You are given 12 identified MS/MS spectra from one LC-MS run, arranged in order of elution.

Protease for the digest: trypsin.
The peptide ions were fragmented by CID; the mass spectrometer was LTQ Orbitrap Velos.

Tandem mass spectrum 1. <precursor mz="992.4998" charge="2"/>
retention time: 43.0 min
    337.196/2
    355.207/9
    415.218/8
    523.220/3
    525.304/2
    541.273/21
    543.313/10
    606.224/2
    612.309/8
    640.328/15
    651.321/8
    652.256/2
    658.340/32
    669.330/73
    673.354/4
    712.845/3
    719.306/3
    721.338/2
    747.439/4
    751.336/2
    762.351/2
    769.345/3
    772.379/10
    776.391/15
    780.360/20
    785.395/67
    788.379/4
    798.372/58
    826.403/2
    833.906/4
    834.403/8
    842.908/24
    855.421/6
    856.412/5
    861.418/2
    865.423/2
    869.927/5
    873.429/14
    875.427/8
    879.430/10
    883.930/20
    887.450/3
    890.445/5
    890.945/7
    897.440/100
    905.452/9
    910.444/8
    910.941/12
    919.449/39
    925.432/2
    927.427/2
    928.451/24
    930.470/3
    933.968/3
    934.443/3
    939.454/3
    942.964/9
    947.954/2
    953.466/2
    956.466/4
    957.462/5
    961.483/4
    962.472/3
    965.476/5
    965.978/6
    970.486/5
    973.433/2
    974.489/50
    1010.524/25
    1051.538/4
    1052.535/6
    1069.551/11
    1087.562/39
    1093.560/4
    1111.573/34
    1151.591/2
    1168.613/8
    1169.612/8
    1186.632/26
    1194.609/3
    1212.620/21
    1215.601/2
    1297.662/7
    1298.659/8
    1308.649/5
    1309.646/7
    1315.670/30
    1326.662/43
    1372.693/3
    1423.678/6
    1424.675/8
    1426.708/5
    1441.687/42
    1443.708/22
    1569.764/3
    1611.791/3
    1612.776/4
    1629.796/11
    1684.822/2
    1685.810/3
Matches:
#1 VSIDKDNTTIVEGAGEHAK (99%)
Modifications: none
Formula: C83H138N24O32
Precursor error: -2.9 ppm
Peak identities: y9 (897.44) | y7 (669.33) | y15 2+ (785.40) | y8 (798.37) | y13 (1326.66) | y14 (1441.69) | b18 2+ (919.45) | b10 (1087.56) | y11 (1111.57) | b6 (658.34) | b12 (1315.67) | b11 (1186.63) | y10 (1010.52) | y16 2+ (842.91) | y12 (1212.62) | y5 (541.27) | y8-H2O (780.36) | b17 2+ (883.93) | y15-H2O 2+ (776.39) | b6-H2O (640.33) | b8 (873.43) | b18-NH3 2+ (910.94) | b10-H2O (1069.55) | b16 (1629.80) | b5 (543.31) | y9-H2O (879.43) | b7 (772.38) | y3 (355.21) | y18 2+ (942.96) | y7-H2O (651.32) | b18-H2O 2+ (910.44) | b11-NH3 (1169.61) | b12-H2O iso1 (1298.66) | y16-NH3 2+ (834.40) | b4 (415.22) | y14-H2O iso1 (1424.68) | b11-H2O (1168.61) | y6 (612.31) | b12-H2O (1297.66) | y13-NH3 (1309.65) | y17-NH3 2+ (890.95) | b8-H2O (855.42) | y14-H2O (1423.68) | y13-H2O (1308.65) | y17-H2O 2+ (890.45) | b14-NH3 (1426.71) | y16-H2O 2+ (833.91) | b16-NH3 (1612.78) | b9-H2O (956.47) | y11-H2O (1093.56) | y12-H2O (1194.61) | b13 (1372.69) | b16-H2O (1611.79) | y18-H2O 2+ (933.97) | y3-H2O (337.20) | y16 (1684.82) | b5-H2O (525.30)

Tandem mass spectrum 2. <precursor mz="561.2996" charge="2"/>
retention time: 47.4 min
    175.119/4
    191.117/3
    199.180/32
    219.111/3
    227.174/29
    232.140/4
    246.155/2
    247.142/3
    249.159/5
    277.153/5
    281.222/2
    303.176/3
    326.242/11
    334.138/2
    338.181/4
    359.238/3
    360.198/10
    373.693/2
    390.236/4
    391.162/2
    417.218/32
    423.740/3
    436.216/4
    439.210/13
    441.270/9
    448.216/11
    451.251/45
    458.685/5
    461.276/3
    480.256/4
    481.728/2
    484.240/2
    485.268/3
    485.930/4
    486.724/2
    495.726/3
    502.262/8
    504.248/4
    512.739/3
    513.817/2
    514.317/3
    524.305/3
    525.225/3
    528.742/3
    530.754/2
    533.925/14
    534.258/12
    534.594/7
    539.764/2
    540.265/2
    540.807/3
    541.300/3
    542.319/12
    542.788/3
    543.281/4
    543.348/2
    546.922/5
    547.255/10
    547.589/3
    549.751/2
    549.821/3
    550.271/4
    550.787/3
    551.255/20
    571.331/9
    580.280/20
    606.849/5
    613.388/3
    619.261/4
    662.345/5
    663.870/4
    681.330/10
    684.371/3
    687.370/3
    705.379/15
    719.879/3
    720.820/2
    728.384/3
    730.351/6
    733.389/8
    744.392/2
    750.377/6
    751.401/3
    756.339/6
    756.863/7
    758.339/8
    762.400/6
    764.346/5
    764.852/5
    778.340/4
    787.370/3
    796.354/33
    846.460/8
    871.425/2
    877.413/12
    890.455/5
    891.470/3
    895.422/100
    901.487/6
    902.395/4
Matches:
#1 IIVDTYGGAGR (99%)
Modifications: none
Formula: C49H80N14O16
Precursor error: -2.7 ppm
Peak identities: y9 (895.42) | y8 (796.35) | y5 (417.22) | a2 (199.18) | b2 (227.17) | y6 (580.28) | b6 (705.38) | y9-H2O 2+ (439.21) | y9-H2O (877.41) | b5 (542.32) | y9 2+ (448.22) | b3 (326.24) | y7 (681.33) | y4 (360.20) | b4 (441.27) | b7 (762.40) | b9 (890.46) | y2 (232.14) | y8-H2O (778.34) | y1 (175.12) | b5-H2O (524.31) | b6-H2O (687.37) | y3 (303.18) | b7-H2O (744.39)

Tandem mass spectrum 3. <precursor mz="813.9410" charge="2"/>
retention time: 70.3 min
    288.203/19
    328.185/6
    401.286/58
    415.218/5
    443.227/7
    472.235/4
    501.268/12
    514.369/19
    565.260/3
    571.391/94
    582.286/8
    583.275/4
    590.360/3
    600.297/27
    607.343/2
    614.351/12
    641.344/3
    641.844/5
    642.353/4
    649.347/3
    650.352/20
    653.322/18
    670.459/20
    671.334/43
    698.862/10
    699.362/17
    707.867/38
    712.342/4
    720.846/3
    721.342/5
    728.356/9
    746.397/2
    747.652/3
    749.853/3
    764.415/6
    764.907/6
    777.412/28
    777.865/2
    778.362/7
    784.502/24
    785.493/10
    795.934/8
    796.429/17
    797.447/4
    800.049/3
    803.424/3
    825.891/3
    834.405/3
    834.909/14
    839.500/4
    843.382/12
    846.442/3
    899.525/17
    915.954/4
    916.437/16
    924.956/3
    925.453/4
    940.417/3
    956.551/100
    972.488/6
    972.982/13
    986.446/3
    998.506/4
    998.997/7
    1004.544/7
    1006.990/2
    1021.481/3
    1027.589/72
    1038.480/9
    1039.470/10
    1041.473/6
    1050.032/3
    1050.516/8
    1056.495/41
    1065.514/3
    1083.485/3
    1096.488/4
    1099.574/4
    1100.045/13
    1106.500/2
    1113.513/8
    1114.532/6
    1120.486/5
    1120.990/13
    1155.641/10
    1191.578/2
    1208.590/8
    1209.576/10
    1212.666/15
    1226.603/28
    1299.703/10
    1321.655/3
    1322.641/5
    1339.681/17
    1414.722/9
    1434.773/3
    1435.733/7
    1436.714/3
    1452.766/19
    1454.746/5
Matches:
#1 VLDSGQAGDNVGLLLR (99%)
Modifications: none
Formula: C69H119N21O24
Precursor error: -3.8 ppm
Peak identities: y9 (956.55) | y5 (571.39) | y10 (1027.59) | y3 (401.29) | b7 (671.33) | b11 (1056.50) | y14 2+ (707.87) | b13 (1226.60) | b6 (600.30) | y7 (784.50) | y6 (670.46) | y13 2+ (650.35) | y4 (514.37) | y2 (288.20) | b15 (1452.77) | b7-H2O (653.32) | y8 (899.53) | b14 (1339.68) | y14-H2O 2+ iso1 (699.36) | y12 (1212.67) | b9 (843.38) | b13-NH3 (1209.58) | y13 (1299.70) | b11-NH3 (1039.47) | y11 (1155.64) | y14-H2O 2+ (698.86) | b8 (728.36) | y14 (1414.72) | b11-H2O (1038.48) | b12 (1113.51) | b6-H2O (582.29) | b13-H2O (1208.59) | b15-NH3 (1435.73) | b3 (328.19) | y15 2+ (764.42) | b4 (415.22) | y13-NH3 2+ (641.84) | b6-NH3 (583.28) | b12-NH3 (1096.49) | b5 (472.24) | y13-H2O 2+ (641.34)

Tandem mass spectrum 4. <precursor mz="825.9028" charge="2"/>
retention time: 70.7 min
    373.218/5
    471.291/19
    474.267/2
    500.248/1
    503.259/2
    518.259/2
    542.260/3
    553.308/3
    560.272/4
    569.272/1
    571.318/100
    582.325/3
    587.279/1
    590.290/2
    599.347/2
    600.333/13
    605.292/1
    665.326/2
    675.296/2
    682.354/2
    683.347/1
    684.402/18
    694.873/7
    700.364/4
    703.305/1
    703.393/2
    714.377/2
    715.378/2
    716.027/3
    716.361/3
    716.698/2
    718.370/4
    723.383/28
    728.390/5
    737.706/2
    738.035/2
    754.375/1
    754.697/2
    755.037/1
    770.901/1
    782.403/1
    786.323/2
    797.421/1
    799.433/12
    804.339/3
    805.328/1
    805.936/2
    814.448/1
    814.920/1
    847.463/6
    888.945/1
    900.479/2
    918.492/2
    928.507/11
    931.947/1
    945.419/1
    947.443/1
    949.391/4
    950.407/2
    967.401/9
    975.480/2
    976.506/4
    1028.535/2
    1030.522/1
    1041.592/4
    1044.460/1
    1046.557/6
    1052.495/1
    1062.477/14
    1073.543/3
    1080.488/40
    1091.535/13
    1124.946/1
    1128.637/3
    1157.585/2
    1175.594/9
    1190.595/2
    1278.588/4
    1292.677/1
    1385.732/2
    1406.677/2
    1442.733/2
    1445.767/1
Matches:
#1 LMDTVDEYIPTPTR (99%)
Modifications: none
Formula: C72H115N17O25S
Precursor error: -3.6 ppm
Peak identities: y5 (571.32) | b9 (1080.49) | y6 (684.40) | b9-H2O (1062.48) | y9 (1091.54) | b8 (967.40) | y7 (847.46) | y3 (373.22) | b5 (560.27) | y8 (976.51) | b11 (1278.59) | b8-H2O (949.39) | b5-H2O (542.26) | y5-H2O (553.31) | b7 (804.34) | y12 (1406.68) | b6 (675.30) | y4 (474.27) | y10 (1190.60) | b7-H2O (786.32) | a9 (1052.50)

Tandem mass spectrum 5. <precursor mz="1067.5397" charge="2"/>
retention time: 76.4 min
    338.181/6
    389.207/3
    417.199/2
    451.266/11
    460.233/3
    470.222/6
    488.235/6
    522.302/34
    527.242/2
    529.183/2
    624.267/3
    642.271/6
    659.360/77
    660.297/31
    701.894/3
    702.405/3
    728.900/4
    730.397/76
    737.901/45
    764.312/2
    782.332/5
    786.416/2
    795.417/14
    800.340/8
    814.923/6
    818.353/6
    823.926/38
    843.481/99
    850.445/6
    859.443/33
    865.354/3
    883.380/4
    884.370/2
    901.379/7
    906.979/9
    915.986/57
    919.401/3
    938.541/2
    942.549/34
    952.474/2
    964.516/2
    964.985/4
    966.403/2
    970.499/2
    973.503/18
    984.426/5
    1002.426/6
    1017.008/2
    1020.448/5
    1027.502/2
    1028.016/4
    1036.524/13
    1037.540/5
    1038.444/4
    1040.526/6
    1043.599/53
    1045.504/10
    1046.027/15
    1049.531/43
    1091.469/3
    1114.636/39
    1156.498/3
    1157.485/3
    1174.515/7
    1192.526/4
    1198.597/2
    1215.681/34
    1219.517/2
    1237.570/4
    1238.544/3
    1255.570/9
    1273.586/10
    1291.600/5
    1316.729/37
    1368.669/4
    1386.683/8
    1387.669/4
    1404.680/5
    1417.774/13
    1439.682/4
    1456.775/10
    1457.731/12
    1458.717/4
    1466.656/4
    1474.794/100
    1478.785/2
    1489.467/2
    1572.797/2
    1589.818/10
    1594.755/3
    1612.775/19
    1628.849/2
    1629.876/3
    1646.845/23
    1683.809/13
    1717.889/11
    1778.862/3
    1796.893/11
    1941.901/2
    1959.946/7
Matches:
#1 TSDIAGDGTTTATVLAHAIYR (99%)
Modifications: none
Formula: C91H148N26O33
Precursor error: -2.5 ppm
Peak identities: y14 (1474.79) | y7 (843.48) | y5 (659.36) | y6 (730.40) | y18 2+ (915.99) | y9 (1043.60) | y14 2+ (737.90) | y10 (1114.64) | y16 2+ (823.93) | y12 (1316.73) | y4 (522.30) | y11 (1215.68) | y8 (942.55) | y17 2+ (859.44) | y16 (1646.85) | b17 (1612.78) | y19 2+ (973.50) | y15 2+ (795.42) | b18 (1683.81) | y13 (1417.77) | y17 (1717.89) | b19 (1796.89) | y3 (451.27) | b14-H2O (1273.59) | y14-H2O (1456.78) | y15 (1589.82) | y18-H2O 2+ (906.98) | b9-H2O (800.34) | b15-H2O (1386.68) | b20 (1959.95) | b13-H2O (1174.52) | b10-H2O (901.38) | b5 (488.24) | b7-H2O (642.27) | y2 (338.18) | y17-H2O 2+ (850.45) | b5-H2O (470.22) | b9 (818.35) | b11-H2O (1002.43) | y16-H2O 2+ (814.92) | b11 (1020.45) | b15 (1404.68) | b14 (1291.60) | y14-H2O 2+ (728.90) | b13 (1192.53) | y19-NH3 2+ (964.99) | b17-H2O (1594.76) | b12 (1091.47) | b10 (919.40) | y16-H2O (1628.85) | b4 (417.20) | y20 2+ (1017.01) | b6-H2O (527.24) | y15-H2O 2+ (786.42) | y15-NH3 (1572.80)

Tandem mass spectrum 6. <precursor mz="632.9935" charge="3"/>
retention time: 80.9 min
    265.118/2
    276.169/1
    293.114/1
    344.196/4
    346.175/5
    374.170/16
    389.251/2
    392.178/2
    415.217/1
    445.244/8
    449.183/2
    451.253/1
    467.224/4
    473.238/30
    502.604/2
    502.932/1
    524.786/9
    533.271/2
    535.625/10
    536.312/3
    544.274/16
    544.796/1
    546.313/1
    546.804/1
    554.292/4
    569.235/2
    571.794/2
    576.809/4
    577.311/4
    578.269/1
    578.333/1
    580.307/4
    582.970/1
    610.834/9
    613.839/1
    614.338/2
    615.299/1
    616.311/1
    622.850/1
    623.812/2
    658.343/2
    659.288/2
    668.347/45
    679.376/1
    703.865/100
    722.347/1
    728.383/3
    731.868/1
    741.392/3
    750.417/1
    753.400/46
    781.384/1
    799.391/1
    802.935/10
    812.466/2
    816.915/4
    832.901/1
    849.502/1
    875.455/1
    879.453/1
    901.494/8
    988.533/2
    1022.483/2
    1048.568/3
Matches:
#1 EYVVADLPGLIEGAHEGK (90%)
Modifications: none
Formula: C85H133N21O28
Precursor error: -2.2 ppm
Peak identities: y14 2+ (703.87) | y15 2+ (753.40) | y13 2+ (668.35) | b4-H2O (473.24) | b3-H2O (374.17) | b5-H2O (544.27) | y16 2+ (802.94) | y16 3+ (535.63) | y12 2+ (610.83) | y11 2+ (554.29) | y15 3+ (502.60) | a2 (265.12) | b3 (392.18) | y17-H2O 2+ (875.46) | b2 (293.11)

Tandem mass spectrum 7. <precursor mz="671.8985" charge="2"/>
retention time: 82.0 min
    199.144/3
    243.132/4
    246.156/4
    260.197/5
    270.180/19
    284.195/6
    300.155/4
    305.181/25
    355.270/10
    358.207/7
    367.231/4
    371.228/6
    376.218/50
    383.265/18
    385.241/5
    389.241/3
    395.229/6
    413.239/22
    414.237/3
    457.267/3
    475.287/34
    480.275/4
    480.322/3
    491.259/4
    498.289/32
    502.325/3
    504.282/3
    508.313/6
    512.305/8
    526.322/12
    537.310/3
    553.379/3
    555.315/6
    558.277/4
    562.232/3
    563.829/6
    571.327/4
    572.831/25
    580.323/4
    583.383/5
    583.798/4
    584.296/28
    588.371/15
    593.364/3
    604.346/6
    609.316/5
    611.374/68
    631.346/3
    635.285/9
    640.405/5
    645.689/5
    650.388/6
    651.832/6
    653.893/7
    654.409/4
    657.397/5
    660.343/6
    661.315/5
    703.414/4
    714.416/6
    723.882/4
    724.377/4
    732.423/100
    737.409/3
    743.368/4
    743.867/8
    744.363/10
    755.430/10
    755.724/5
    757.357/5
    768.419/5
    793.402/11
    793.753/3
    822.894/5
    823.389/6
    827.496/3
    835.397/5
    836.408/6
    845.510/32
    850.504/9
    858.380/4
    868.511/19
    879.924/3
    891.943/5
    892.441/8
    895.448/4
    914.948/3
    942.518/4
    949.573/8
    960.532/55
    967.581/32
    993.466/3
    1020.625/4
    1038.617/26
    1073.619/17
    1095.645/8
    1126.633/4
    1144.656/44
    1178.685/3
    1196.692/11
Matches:
#1 VVALDLGSLVAGTK (99%)
Modifications: none
Formula: C60H107N15O19
Precursor error: -3.2 ppm
Peak identities: y8 (732.42) | b6 (611.37) | y10 (960.53) | y4 (376.22) | y12 (1144.66) | y5 (475.29) | b5 (498.29) | b10 (967.58) | y9 (845.51) | b11 (1038.62) | y3 (305.18) | y12 2+ (572.83) | internal ALDL (413.24) | b3 (270.18) | b9 (868.51) | b4 (383.27) | y11 (1073.62) | y6 (588.37) | b13 (1196.69) | b8 (755.43) | a4 (355.27) | b9-H2O (850.50) | b12 (1095.65) | b10-H2O (949.57) | y4-H2O (358.21) | y8-H2O (714.42) | b7-H2O (650.39) | internal LGSL (371.23) | internal VAL (284.20) | y12-H2O 2+ (563.83) | y7-H2O (657.40) | a6 (583.38) | internal ALD (300.16) | y10-H2O (942.52) | y9-H2O (827.50) | b13-H2O (1178.69) | b6-H2O (593.36) | y11 2+ (537.31) | b2 (199.14)

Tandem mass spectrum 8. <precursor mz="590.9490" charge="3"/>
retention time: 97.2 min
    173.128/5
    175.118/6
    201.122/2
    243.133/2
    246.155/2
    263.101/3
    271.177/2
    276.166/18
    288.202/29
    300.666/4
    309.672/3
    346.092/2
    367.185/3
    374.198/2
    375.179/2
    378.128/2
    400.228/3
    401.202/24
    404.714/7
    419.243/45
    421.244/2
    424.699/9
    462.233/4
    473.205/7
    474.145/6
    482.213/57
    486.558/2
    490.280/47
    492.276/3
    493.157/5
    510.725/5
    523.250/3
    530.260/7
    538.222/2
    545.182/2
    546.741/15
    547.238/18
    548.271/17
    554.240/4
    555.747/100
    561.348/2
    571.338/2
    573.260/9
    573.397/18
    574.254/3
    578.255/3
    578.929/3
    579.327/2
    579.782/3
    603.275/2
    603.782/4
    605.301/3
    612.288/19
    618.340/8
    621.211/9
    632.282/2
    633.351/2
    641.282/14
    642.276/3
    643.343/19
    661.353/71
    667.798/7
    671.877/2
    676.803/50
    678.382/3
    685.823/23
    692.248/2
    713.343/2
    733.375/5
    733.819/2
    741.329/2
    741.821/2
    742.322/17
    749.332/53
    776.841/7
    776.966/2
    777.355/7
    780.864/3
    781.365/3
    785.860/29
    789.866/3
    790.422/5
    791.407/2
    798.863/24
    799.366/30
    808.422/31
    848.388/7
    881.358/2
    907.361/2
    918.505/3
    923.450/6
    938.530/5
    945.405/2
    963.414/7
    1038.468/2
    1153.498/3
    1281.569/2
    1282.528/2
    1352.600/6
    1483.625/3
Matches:
#1 SLAEFLFDDDQAMIR (99%)
Modifications: none
Formula: C78H119N19O26S
Precursor error: -2.4 ppm
Peak identities: y9 2+ (555.75) | b6 (661.35) | y8 2+ (482.21) | y4 (490.28) | y3 (419.24) | b7 (808.42) | y2 (288.20) | y13 2+ (785.86) | b4 (401.20) | y11 2+ (685.82) | y10 2+ (612.29) | b6-H2O (643.34) | y9-NH3 2+ (547.24) | b5 (548.27) | y9-H2O 2+ (546.74) | y7 2+ (424.70) | y5 (618.34) | y8 (963.41) | b5-H2O (530.26) | y8-H2O 2+ (473.21) | y13-NH3 2+ (777.36) | y7 (848.39) | b12 (1352.60) | y1 (175.12) | internal DDDQ (474.15) | b8 (923.45) | internal FDDD (493.16) | a2 (173.13) | y10-NH3 2+ (603.78) | y5 2+ (309.67) | b13 (1483.63) | internal FD (263.10) | y6 2+ (367.19) | b10 (1153.50) | internal FLFD (523.25) | b2 (201.12) | y10-H2O 2+ (603.28) | b11 (1281.57) | internal FDD (378.13) | y8-H2O (945.41) | y12-H2O 2+ (741.33) | y2-NH3 (271.18) | b9 (1038.47) | y12-NH3 2+ (741.82)

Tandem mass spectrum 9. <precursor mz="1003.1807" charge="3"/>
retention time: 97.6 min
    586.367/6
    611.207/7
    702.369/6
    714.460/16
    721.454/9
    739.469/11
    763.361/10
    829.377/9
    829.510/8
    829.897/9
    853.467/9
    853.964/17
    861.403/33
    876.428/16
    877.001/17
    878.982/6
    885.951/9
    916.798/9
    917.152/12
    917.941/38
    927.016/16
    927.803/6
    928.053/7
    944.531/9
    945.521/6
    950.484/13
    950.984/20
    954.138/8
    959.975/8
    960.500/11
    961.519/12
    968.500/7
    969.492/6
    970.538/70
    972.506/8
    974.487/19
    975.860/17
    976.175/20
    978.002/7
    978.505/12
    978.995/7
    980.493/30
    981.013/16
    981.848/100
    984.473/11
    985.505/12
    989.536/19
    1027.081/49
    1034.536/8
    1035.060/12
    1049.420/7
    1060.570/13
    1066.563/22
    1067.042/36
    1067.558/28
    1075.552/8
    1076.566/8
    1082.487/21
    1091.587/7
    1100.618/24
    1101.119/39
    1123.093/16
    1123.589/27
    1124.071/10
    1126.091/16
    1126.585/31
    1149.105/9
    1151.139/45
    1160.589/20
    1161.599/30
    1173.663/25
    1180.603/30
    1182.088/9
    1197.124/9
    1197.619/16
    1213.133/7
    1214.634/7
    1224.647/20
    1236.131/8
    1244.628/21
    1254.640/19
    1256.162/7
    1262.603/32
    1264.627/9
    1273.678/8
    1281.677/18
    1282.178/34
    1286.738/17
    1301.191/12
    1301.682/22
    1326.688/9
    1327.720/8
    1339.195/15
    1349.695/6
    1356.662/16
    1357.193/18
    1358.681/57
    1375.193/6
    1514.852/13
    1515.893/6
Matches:
#1 YKDLQDIIAILGM[+15.9949]DELSEDDKQIVAR (99%)
Modifications: oxidation on M13
Formula: C130H215N33O46S
Precursor error: -0.6 ppm
Peak identities: prec-CH4SO 3+ (981.85) | y24 2+ (1358.68) | y16 2+ (917.94) | y15 2+ (861.40) | y21 2+ (1180.60) | y20 2+ iso1 (1123.59) | b10 (1173.66) | y23 2+ iso1 (1301.68) | y19 2+ (1066.56) | y22 2+ (1244.63) | y10 (1160.59) | y17 2+ (974.49) | b8 (989.54) | b11 (1286.74) | y20 2+ (1123.09) | y6 (714.46) | b9 (1060.57) | y23 2+ (1301.19) | b6 (763.36) | y24-CH4SO 2+ (1326.69) | y16-CH4SO 2+ (885.95) | y8 (944.53) | y11 (1273.68) | y22-NH3 2+ (1236.13) | b8-NH3 (972.51) | y24-H2O 2+ (1349.70) | y5 (586.37)

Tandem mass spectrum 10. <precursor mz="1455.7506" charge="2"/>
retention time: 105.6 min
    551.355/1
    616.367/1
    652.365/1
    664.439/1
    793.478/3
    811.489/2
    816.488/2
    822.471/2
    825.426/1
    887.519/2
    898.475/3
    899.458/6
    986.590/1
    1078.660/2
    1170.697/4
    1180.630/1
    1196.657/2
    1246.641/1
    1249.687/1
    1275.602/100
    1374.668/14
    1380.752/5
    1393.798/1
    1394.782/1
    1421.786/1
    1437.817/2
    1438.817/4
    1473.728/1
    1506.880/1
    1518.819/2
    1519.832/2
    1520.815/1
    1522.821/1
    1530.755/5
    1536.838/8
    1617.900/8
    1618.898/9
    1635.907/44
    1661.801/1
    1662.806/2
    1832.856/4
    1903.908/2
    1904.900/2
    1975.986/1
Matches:
#1 TVAALILEPVAGNMGVVPPDEEFLMAAR (90%)
Modifications: none
Formula: C130H212N32O39S2
Precursor error: -5.6 ppm
Peak identities: y11 (1275.60) | b17 (1635.91) | y12 (1374.67) | b17-NH3 (1618.90) | b16 (1536.84) | b17-H2O (1617.90) | y14 (1530.76) | b14 (1380.75) | y17 (1832.86) | b8-H2O (793.48) | y18 iso1 (1904.90) | b16-H2O iso1 (1519.83) | y15 iso1 (1662.81) | b8 (811.49) | b16-H2O (1518.82) | y18 (1903.91) | b7-H2O (664.44) | y15 (1661.80) | b6-H2O (551.36) | y13 (1473.73)

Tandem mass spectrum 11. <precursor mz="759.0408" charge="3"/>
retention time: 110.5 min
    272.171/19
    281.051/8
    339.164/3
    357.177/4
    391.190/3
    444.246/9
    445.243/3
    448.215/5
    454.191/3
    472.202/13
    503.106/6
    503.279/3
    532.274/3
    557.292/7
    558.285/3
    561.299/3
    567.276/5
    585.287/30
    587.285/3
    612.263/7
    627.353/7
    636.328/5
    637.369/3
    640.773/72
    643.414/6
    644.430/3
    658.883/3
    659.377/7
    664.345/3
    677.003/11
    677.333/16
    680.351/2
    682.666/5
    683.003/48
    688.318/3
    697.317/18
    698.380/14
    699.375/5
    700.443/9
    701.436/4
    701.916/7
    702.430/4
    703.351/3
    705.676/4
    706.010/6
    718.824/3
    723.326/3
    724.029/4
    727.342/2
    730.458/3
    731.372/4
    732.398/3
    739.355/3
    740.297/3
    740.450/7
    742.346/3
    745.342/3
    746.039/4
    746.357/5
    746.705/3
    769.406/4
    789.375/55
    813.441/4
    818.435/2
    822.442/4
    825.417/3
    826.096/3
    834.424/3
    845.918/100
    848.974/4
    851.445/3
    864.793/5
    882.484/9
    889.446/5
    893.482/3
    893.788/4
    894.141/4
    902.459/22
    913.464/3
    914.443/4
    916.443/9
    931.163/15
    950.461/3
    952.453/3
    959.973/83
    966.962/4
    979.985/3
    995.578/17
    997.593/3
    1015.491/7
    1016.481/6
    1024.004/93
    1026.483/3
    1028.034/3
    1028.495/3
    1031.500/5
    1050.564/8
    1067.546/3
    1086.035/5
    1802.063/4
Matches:
#1 DLQDIIAILGMDELSDDDKR (90%)
Modifications: none
Formula: C95H159N25O37S
Precursor error: -1.9 ppm
Peak identities: y15 2+ (845.92) | y18 2+ (1024.00) | y17 2+ (959.97) | y11 2+ (640.77) | y14 2+ (789.38) | y18 3+ (683.00) | b5 (585.29) | y16 2+ (902.46) | y12 2+ (697.32) | b9 (995.58) | b4 (472.20) | b8 (882.48) | y18-NH3 2+ (1015.49) | a5 (557.29) | y10 2+ (612.26) | b5-H2O (567.28) | b3 (357.18) | b7 (769.41) | b3-H2O (339.16) | y13-NH3 2+ (745.34) | b4-H2O (454.19)

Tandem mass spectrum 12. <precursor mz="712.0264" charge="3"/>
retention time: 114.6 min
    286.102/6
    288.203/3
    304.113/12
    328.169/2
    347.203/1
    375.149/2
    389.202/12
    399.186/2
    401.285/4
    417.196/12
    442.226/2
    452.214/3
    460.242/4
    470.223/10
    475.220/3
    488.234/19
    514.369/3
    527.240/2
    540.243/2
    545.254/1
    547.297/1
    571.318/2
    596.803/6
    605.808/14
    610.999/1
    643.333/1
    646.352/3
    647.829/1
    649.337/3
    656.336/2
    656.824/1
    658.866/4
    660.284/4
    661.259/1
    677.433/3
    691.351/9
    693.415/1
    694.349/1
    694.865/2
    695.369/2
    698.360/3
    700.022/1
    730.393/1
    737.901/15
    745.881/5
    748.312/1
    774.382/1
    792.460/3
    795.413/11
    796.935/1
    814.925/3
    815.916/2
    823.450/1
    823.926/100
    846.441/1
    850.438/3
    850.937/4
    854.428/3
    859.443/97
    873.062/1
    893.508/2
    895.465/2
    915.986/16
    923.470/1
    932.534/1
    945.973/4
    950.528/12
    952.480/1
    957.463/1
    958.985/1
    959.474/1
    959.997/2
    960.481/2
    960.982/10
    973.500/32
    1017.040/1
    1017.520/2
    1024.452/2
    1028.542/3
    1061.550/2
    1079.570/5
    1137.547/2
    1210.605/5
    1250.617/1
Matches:
#1 TSDIAGDGTTTATVLAHAIYR (90%)
Modifications: none
Formula: C91H148N26O33
Precursor error: -6.0 ppm
Peak identities: y16 2+ (823.93) | y17 2+ (859.44) | y19 2+ (973.50) | b5 (488.23) | y18 2+ (915.99) | y14 2+ (737.90) | b4 (417.20) | b3 (304.11) | a4 (389.20) | y15 2+ (795.41) | b5-H2O (470.22) | b3-H2O (286.10) | a5 (460.24) | y12 2+ (658.87) | b7 (660.28) | y17-NH3 2+ (850.94) | y16-H2O 2+ (814.93) | y17-H2O 2+ (850.44) | y19 3+ (649.34) | b4-H2O (399.19) | internal DGTT (375.15) | b6-H2O (527.24) | y6 (730.39) | b6 (545.25)